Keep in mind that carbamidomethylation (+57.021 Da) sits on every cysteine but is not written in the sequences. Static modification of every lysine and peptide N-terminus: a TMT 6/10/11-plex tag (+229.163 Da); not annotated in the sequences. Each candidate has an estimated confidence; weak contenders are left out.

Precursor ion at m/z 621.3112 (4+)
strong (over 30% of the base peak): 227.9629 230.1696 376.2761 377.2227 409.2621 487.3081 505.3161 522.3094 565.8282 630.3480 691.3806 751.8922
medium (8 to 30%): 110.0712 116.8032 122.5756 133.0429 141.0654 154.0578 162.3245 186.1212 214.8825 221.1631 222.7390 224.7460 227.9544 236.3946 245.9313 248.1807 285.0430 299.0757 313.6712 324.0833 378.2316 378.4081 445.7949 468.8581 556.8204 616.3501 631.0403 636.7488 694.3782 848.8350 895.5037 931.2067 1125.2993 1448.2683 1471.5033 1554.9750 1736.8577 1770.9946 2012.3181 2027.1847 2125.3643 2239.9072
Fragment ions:
- 376.2761: y1 +K
- 505.3161: y2 +E
- 691.3806: y4 +GE
- 409.2621: b3^2+ +ETK
- 522.3094: b5^2+ +PE
- 565.8282: b6^2+ +S
- 630.3480: b7^2+ +E
- 694.3782: b8^2+ +Q
- 751.8922: b9^2+ +D
- 487.3081: y2-18
- 616.3501: y3-18
- 556.8204: b6-18^2+
- 133.0429: immonium C(cam)
- 230.1696: whole tag
Rank 1: ETKPESEQDCEGEEK (99%)
Mods: only the fixed ones
Elemental formula: C94[13C]12H171N22[15N]3O40S
Explained intensity: 44%
Cleavages seen: 9 of 14
Order not shown by the fragments: E1-K3, P4-E5, C10-E11, G12-E13

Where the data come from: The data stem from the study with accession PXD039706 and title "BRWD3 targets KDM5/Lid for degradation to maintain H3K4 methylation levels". The sample was taken from Drosophila melanogaster. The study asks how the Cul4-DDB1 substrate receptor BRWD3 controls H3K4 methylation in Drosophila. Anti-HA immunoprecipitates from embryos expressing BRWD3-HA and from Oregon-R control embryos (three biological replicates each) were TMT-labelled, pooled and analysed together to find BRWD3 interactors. Sample details: material: embryos; time: 18-24 h after egg laying; extract: anti-HA immunoprecipitation; mixed conditions: BRWD3-HA IP and Oregon-R control IP, 3 replicates each. Enzymatic digestion was performed using trypsin. Acquisition: HCD on Orbitrap Fusion.